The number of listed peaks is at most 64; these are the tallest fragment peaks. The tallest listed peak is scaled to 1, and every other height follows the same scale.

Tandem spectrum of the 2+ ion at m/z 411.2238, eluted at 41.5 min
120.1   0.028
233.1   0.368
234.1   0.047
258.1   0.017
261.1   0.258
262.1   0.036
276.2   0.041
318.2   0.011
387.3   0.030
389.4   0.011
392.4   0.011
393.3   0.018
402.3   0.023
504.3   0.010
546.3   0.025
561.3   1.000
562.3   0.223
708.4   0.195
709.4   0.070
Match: IFGVEEK, 0.98
PTMs: none
Theoretical neutral mass: 820.4331 Da
Precursor error: -0.0 ppm
Matched intensity: 94%
Cleavages seen: 4 of 6
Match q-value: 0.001
Neutral mass: 820.433 Da
Stretches of unproven order: V4-E5, E6-K7
Marked peaks: 120.1 = imm(F); 233.1 = a2; 261.1 = b2; 276.2 = y2; 318.2 = b3; 387.3 = y3-H2O; 402.3 = precursor-H2O^2+; 504.3 = y4; 546.3 = b5; 561.3 = y5; 562.3 = y5 isotope; 708.4 = y6; 709.4 = y6 isotope

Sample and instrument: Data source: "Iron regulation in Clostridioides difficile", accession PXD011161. Species: Clostridioides difficile 050-P50-2011. Conditions of this sample: material: cells (cytoplasmic proteome); genotype: wild type; treatment: low iron; dose: 0.2 µM iron; time: exponential growth phase; medium: Clostridium difficile minimal medium (CDMM). Protease for the digest: trypsin. Data were collected with CID fragmentation on LTQ Orbitrap Elite. MS2 resolution: low (0.5 m/z tolerance).